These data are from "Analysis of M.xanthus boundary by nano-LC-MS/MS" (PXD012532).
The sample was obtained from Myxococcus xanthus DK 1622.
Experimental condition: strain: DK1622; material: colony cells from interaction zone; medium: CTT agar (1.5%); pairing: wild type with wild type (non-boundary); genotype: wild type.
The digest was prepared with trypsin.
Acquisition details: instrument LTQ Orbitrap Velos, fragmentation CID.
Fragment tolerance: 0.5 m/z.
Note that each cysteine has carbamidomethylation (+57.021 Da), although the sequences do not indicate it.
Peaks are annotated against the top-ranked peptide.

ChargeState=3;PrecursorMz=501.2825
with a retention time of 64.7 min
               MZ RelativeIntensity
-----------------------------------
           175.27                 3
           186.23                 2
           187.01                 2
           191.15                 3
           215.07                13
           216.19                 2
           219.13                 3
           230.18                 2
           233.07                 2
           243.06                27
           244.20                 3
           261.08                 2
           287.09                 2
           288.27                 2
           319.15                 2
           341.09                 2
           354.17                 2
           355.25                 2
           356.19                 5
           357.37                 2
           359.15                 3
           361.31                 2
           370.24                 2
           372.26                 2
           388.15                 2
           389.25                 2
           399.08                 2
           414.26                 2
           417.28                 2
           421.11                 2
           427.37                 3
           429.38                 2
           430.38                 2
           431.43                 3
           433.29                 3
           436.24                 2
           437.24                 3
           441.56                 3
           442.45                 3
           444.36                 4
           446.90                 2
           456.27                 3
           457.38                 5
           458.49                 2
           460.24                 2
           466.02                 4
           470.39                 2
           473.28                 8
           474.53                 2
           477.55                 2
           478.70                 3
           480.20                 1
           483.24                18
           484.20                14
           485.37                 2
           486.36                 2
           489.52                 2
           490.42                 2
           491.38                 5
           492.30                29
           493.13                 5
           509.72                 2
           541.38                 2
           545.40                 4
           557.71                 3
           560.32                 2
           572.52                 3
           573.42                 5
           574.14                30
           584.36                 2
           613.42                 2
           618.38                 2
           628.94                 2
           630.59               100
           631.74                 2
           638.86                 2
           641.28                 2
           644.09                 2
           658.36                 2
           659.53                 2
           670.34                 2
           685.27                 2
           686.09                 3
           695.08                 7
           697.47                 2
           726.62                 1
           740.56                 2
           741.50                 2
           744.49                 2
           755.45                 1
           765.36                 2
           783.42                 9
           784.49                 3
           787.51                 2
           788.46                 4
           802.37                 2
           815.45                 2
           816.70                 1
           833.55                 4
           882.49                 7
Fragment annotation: 215.07 (a2), 243.06 (b2), 288.27 (y2), 356.19 (b3), 359.15 (y3), 509.72 (y9++), 545.40 (y10++), 574.14 (y11++), 630.59 (y12++), 833.55 (y7)
Best candidate: LELGAGKPYDVAIR
How sure: confident, 99%
Molecular formula: C68H112N18O20; Theoretical neutral mass: 1500.8300 Da; Mass error: -2.9 ppm; Share of listed intensity explained: 41%; Cleavages seen: 7 of 13; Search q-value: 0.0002; Organism: Myxococcus xanthus; Observed mass: 1500.826 Da